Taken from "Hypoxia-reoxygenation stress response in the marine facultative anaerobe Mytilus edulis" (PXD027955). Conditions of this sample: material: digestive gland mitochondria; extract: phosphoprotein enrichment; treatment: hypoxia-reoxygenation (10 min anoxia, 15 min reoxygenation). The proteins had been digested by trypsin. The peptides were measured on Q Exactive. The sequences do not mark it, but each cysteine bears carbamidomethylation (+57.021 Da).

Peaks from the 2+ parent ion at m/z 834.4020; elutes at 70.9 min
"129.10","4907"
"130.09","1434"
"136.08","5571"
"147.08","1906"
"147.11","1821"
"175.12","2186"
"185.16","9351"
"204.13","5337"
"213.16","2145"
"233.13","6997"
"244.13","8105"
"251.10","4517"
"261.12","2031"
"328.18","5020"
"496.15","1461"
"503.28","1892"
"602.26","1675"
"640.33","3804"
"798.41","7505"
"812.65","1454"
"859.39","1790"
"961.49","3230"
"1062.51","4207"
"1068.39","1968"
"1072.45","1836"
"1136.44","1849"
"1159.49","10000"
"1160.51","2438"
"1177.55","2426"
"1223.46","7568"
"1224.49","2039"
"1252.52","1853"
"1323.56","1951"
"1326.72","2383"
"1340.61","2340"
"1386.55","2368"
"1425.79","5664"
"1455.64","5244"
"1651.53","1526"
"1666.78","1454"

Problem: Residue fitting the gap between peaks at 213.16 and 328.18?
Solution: The difference is 115.02, which corresponds to aspartate (D), residue mass 115.03.

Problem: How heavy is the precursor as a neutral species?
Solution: The neutral mass is 1666.789 Da, from (m/z − 1.00728) × 2.

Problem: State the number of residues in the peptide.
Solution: 15 residues.

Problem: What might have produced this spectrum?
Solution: VLDYDTYSAHDAIGK
Conf.: firm

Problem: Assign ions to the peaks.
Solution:
y1: 147.11
y2: 204.13
y5: 503.28
y6: 640.33
y8: 798.41
y10: 1062.51
y11: 1177.55
y12: 1340.61
y13: 1455.64
b2: 213.16
b3: 328.18
y1-H2O: 129.10
y1-NH3: 130.09
y11-NH3: 1160.51
a2: 185.16
int YS: 251.10
immonium Y: 136.08

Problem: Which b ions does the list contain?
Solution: b2 and b3.